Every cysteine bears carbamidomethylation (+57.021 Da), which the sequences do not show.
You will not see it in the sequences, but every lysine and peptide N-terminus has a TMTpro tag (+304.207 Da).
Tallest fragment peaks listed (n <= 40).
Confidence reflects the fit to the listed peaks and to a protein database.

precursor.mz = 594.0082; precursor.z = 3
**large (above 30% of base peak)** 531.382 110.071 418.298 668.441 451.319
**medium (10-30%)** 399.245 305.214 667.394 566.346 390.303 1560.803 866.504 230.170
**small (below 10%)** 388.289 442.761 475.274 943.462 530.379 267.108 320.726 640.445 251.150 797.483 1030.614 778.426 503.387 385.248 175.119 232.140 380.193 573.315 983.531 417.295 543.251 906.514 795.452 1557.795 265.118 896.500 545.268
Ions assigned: imm. H = 110.071, int LH = 251.150, int HE = 267.108, whole tag = 305.214, int LHE = 380.193, a1 = 390.303, b4(2+) = 399.245, b1 = 418.298, b5(2+) = 442.761, y1 = 451.319, a2 = 503.387, b2 = 531.382, y2 = 566.346, a3 = 640.445, y3 = 667.394, b3 = 668.441, y4-NH3 = 778.426, y4 = 795.452, b4 = 797.483, b5-H2O = 866.504, y5 = 896.500, y6 = 983.531
Proposed sequence: ILHESTQTDK (0.99)
Molecular formula: C65[13C]14H132N16[15N]4O25
Mass error: +0.2 ppm
Matched intensity: 81%
Backbone bonds with an ion: 9 of 9
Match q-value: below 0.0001
Protein: Monofunctional C1-tetrahydrofolate synthase, mitochondrial (Mthfd1l, Q3V3R1)
Position in protein: 506-515
Order not shown by the fragments: none

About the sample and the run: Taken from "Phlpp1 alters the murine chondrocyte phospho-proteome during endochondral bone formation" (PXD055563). The sample was prepared from Mus musculus. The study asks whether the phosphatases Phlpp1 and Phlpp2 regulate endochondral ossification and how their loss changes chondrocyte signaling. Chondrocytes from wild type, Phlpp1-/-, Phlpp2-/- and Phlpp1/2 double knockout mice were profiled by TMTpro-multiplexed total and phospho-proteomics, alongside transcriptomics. Sample details: material: chondrocytes; extract: total protein (unenriched); fraction: 05. The proteins were cleaved with trypsin. Mass spectrometer: Orbitrap Fusion Lumos.